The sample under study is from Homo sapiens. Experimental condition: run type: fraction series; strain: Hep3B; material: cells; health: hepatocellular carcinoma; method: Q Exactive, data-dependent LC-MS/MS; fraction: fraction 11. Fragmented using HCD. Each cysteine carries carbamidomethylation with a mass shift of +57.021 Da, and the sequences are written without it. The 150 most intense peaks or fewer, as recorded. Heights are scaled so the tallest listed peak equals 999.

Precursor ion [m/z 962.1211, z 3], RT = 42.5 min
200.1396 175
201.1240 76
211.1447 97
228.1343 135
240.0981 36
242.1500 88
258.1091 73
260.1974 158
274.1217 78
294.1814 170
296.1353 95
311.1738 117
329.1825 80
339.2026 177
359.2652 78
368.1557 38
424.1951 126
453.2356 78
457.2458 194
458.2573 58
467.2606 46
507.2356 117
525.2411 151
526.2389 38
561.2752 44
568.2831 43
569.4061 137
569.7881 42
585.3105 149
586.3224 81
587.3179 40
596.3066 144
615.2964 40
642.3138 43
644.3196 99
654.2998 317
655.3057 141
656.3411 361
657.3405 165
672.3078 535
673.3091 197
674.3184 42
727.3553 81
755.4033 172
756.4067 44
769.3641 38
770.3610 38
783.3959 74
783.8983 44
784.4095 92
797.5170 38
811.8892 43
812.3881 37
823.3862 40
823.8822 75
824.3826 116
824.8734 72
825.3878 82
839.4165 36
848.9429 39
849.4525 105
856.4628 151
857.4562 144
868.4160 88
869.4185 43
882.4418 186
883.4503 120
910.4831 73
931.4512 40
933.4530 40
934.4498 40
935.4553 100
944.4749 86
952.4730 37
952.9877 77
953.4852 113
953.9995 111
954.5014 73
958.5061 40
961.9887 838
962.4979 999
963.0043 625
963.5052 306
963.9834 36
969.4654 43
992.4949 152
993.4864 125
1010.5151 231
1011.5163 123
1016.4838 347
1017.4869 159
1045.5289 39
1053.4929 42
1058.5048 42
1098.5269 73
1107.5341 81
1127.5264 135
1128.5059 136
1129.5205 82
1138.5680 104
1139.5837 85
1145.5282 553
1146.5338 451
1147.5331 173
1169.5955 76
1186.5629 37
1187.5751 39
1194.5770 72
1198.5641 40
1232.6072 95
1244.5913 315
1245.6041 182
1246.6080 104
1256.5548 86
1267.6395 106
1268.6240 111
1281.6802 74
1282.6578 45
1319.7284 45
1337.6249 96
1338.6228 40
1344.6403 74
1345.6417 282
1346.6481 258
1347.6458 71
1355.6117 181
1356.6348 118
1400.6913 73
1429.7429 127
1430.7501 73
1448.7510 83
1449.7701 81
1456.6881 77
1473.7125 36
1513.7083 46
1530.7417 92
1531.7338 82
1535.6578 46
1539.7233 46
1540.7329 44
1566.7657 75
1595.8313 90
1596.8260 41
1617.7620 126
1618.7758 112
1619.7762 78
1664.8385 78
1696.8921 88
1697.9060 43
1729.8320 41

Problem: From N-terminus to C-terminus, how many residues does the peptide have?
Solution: Peptide length = 25 residues.

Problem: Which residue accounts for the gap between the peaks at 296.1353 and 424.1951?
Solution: Here the gap is 128.0598, a match for glutamine (Q) with its residue mass of 128.0586.

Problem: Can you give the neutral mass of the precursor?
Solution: Neutral mass = 3 × (m/z − 1.00728) = 2883.341 Da.

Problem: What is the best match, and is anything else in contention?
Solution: ASHQTFPLQQESGQTVECTVAQYFK
Est. probability: 99%

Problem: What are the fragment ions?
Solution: internal-TV at 201.1240, internal-PL at 211.1447, internal-QE-H2O at 240.0981, internal-LQ at 242.1500, internal-QE at 258.1091, y2+ at 294.1814, b3+ at 296.1353, internal-QTV-H2O at 311.1738, internal-QTV at 329.1825, internal-PLQ at 339.2026, b4+ at 424.1951, y3+ at 457.2458, internal-PLQQ at 467.2606, b5-H2O+ at 507.2356, b5+ at 525.2411, b10-NH3++ at 561.2752, y4-NH3+ at 568.2831, b10++ at 569.7881, y4+ at 585.3105, internal-PLQQE at 596.3066, a6+ at 644.3196, b6-H2O+ at 654.2998, b6-H2O+ isotope at 655.3057, y5+ at 656.3411, y5+ isotope at 657.3405, b6+ at 672.3078, b6+ isotope at 673.3091, b6+ 2nd isotope at 674.3184, y6+ at 755.4033, y6+ isotope at 756.4067, b7+ at 769.3641, b7+ isotope at 770.3610, b15-H2O++ at 811.8892, b15-H2O++ isotope at 812.3881, y7-NH3+ at 839.4165, y7+ at 856.4628, b8+ at 882.4418, b8+ isotope at 883.4503, b9-H2O+ at 992.4949, b9+ at 1010.5151, b9+ isotope at 1011.5163, y8+ at 1016.4838, y8+ isotope at 1017.4869, y18++ at 1058.5048, y19-NH3++ at 1098.5269, y9-H2O+ at 1127.5264, y9-NH3+ at 1128.5059, b10+ at 1138.5680, y9+ at 1145.5282, y9+ isotope at 1146.5338, y9+ 2nd isotope at 1147.5331, y10+ at 1244.5913, y10+ isotope at 1245.6041, y10+ 2nd isotope at 1246.6080, b12-NH3+ at 1337.6249, b12-NH3+ isotope at 1338.6228, y11+ at 1345.6417, y11+ isotope at 1346.6481, y11+ 2nd isotope at 1347.6458, y12-NH3+ at 1456.6881, y12+ at 1473.7125, y13-NH3+ at 1513.7083, y13+ at 1530.7417, y13+ isotope at 1531.7338, b14+ at 1539.7233, b14+ isotope at 1540.7329, y14+ at 1617.7620, y14+ isotope at 1618.7758, y14+ 2nd isotope at 1619.7762

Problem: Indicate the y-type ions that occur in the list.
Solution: y2, y3, y4, y5, y6, y7, y8, y9, y10, y11, y12, y13, y14 and y18.